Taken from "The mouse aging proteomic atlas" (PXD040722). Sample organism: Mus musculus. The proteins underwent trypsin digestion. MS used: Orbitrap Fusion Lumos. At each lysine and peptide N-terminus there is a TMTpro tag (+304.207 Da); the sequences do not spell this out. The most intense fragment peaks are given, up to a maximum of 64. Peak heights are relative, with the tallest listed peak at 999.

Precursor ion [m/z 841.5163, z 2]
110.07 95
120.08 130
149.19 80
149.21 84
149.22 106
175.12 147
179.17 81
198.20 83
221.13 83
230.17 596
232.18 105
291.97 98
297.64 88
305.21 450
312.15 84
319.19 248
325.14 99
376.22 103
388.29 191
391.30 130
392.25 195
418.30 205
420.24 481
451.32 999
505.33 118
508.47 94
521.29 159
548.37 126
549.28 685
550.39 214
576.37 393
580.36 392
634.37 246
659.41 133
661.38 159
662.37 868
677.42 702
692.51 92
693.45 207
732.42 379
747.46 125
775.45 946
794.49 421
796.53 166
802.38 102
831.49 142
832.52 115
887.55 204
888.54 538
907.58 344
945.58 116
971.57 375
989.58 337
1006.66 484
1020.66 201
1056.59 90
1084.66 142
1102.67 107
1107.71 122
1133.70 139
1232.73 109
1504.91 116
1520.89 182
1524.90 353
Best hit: DEILLTLEK
P(correct): 0.99
Elemental formula: C64[13C]14H134N12[15N]4O23
Share of listed intensity explained: 52%
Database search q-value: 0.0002
Observed mass: 1681.018 Da
Residues whose order the peaks leave open: none
Matched peaks:
mz,ion
451.32,y1 +K
580.36,y2 +E
693.45,y3 +L
794.49,y4 +T
907.58,y5 +L
1020.66,y6 +L
420.24,b1 +D
549.28,b2 +E
662.37,b3 +I
775.45,b4 +L
888.54,b5 +L
989.58,b6 +T
1102.67,b7 +L
971.57,b6-H2O
1084.66,b7-H2O
392.25,a1
521.29,a2
634.37,a3
747.46,a4
305.21,whole tag